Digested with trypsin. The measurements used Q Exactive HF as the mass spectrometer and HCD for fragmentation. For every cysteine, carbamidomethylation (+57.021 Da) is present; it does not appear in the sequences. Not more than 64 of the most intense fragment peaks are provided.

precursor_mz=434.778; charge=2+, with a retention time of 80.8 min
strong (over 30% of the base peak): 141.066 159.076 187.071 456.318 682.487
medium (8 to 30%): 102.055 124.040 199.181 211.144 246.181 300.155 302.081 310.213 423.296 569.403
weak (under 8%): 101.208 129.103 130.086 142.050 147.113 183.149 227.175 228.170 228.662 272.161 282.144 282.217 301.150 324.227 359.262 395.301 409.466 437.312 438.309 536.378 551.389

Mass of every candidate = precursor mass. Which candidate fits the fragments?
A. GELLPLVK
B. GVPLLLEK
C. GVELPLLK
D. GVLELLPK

GELLPLVK, labeled A. b and y ions matched in the spectrum: 9 for A, 1 for B, 1 for C and 1 for D.

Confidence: firm, 99%
Ions assigned: 456.318: y(4), 159.076: a(2), 187.071: b(2), 682.487: y(6), 569.403: y(5), 211.144: int(LP), 300.155: b(3), 246.181: y(2), 310.213: int(PLV), 199.181: int(LL-CO), 102.055: imm E, 423.296: int(LPLV), 324.227: int(LLP), 147.113: y(1), 183.149: int(LP-CO), 227.175: int(LL), 437.312: int(LLPL), 130.086: y(1)-NH3, 359.262: y(3), 129.103: y(1)-H2O, 228.170: y(2)-H2O, 272.161: a(3), 438.309: y(4)-H2O, 282.144: b(3)-H2O, 228.662: y(4)++